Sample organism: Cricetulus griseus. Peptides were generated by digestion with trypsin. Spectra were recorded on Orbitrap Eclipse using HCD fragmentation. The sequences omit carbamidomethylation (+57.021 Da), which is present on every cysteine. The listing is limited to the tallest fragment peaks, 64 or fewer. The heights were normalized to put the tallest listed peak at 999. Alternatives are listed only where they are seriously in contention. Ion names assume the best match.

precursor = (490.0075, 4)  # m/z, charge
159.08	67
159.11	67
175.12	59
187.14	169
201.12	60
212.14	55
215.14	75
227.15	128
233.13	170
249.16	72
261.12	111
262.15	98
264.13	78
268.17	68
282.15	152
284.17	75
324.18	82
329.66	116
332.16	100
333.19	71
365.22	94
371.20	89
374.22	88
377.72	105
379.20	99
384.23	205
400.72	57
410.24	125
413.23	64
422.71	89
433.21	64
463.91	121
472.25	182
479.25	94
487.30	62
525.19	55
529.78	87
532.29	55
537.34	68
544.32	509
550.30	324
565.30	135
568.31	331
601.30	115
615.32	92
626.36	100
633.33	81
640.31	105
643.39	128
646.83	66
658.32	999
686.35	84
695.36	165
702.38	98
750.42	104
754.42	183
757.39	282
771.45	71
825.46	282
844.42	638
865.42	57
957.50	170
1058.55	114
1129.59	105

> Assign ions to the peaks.
284.17 [y2], 371.20 [y3], 472.25 [y4], 601.30 [y5], 658.32 [y6], 329.66 [y6^2], 757.39 [y7], 379.20 [y7^2], 844.42 [y8], 422.71 [y8^2], 282.15 [y8^3], 957.50 [y9], 479.25 [y9^2], 1058.55 [y10], 529.78 [y10^2], 1129.59 [y11], 565.30 [y11^2], 646.83 [y12^2], 695.36 [y13^2], 463.91 [y13^3], 159.08 [b2], 384.23 [b4], 568.31 [b6], 333.19 [b7^2], 640.31 [y6-H2O], 686.35 [y13-H2O^2], 550.30 [b6-H2O], 324.18 [b7-H2O^2], 187.14 [internal TL-CO], 201.12 [internal LS], 215.14 [internal TL], 233.13 [internal PY-CO], 261.12 [internal PY], 332.16 [internal PYA], 410.24 [internal KPPS], 433.21 [internal PYAT], 633.33 [internal PYATLS]

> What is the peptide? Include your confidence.
GTKPPSPYATLSVGETSHK, secure
Likely interfering peptide: TRPTVAAGAVGLAQR, charge 3, m/z 489.95; its peaks: 175.12 [y1], 374.22 [y3], 487.30 [y4], 544.32 [y5], 626.36 [b6], 643.39 [y6], 754.42 [b8], 771.45 [y8], 825.46 [b9]